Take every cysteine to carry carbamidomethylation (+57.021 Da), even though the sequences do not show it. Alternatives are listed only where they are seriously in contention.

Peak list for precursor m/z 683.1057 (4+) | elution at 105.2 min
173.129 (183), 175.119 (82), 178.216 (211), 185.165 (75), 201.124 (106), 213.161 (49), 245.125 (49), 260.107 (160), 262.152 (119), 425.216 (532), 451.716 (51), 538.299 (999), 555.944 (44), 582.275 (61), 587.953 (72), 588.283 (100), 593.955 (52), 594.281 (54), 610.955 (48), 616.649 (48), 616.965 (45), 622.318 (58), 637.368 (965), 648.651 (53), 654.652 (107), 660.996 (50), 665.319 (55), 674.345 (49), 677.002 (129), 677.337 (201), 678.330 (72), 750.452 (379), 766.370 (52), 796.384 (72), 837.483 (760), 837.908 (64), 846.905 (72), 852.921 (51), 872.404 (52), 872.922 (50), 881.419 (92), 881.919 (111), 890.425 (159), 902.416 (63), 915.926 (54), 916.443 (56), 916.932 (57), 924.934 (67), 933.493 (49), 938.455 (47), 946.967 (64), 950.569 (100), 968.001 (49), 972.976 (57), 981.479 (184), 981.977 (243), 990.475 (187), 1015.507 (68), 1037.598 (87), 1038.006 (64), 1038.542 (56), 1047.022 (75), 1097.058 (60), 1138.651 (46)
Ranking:
#1 VCKEFTHLGKEDFTSLSLVLYSR, 99%
Chemical formula: C123H193N31O37S
Monoisotopic mass: 2728.3894 Da
Backbone bonds with an ion: 13 of 22
Neutral mass: 2728.394 Da
Order not shown by the fragments: V1-C2, K3-H7, G9-F13
Assigned peaks:
173.129 183 internal SL-28
175.119 82 y(1)
178.216 211 unassigned
185.165 75 internal LV-28
201.124 106 internal SL
213.161 49 internal LV
245.125 49 y(2)-17
260.107 160 b(2)
262.152 119 y(2)
425.216 532 y(3)
451.716 51 b(7)(2+)
538.299 999 y(4)
555.944 44 unassigned
582.275 61 unassigned
587.953 72 unassigned
588.283 100 unassigned
593.955 52 b(15)(3+)
594.281 54 unassigned
610.955 48 unassigned
616.649 48 unassigned
616.965 45 unassigned
622.318 58 unassigned
637.368 965 y(5)
648.651 53 unassigned
654.652 107 unassigned
660.996 50 unassigned
665.319 55 unassigned
674.345 49 unassigned
677.002 129 unassigned
677.337 201 unassigned
678.330 72 unassigned
750.452 379 y(6)
766.370 52 unassigned
796.384 72 b(13)(2+)
837.483 760 y(7)
837.908 64 b(14)-18(2+)
846.905 72 b(14)(2+)
852.921 51 unassigned
872.404 52 unassigned
872.922 50 unassigned
881.419 92 b(15)-18(2+)
881.919 111 b(15)-17(2+)
890.425 159 b(15)(2+)
902.416 63 b(7)
915.926 54 unassigned
916.443 56 unassigned
916.932 57 unassigned
924.934 67 unassigned
933.493 49 unassigned
938.455 47 b(16)-17(2+)
946.967 64 b(16)(2+)
950.569 100 y(8)
968.001 49 unassigned
972.976 57 unassigned
981.479 184 b(17)-18(2+)
981.977 243 b(17)-17(2+)
990.475 187 b(17)(2+)
1015.507 68 b(8)
1037.598 87 y(9)
1038.006 64 unassigned
1038.542 56 unassigned
1047.022 75 b(18)(2+)
1097.058 60 unassigned
1138.651 46 y(10)

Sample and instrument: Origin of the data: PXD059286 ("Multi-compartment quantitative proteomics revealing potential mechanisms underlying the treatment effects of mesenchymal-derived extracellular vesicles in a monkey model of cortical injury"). This sample is of Macaca mulatta origin. Enzyme: trypsin. The instrument was Orbitrap Fusion Lumos, and the fragmentation method was HCD.